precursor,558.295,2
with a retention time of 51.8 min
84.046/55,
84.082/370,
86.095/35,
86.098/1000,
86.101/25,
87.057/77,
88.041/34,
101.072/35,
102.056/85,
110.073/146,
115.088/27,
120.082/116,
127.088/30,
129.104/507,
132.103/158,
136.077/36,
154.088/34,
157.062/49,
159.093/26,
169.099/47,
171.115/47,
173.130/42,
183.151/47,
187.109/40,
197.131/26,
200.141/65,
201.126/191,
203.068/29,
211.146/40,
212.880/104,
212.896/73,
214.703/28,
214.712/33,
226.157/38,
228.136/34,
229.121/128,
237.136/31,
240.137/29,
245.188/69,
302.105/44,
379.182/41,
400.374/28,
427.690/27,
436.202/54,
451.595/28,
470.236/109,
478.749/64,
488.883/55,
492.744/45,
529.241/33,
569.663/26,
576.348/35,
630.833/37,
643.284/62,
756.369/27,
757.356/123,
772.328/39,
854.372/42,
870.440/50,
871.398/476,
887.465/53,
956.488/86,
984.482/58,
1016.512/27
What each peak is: 132.103 y1; 245.188 y2; 887.465 y7; 1016.512 y8; 229.121 b2; 757.356 b6; 379.182 b6++; 871.398 b7; 436.202 b7++; 984.482 b8; 492.744 b8++; 870.440 y7-NH3; 854.372 b7-NH3; 427.690 b7-NH3++; 201.126 a2; 956.488 a8; 200.141 int(NL-CO); 228.136 int(NL); 529.241 int(ENRE); 84.046 imm(E-H2O); 86.098 imm(L/I); 87.057 imm(N); 102.056 imm(E)
Plausible peptides:
- VENREENLL (almost certain)
PTMs: none
Share of listed intensity explained: 53%
Source protein: Ubiquitin-like domain-containing CTD phosphatase 1 (UBLCP1, Q8WVY7)
Taxon: Homo sapiens
Order not fixed by the main ion series: N3-E6

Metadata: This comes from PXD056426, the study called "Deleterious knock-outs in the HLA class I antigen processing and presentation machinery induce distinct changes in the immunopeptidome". Sample: Homo sapiens. Undigested sample; no protease applied. These are HCD spectra acquired on Q Exactive HF.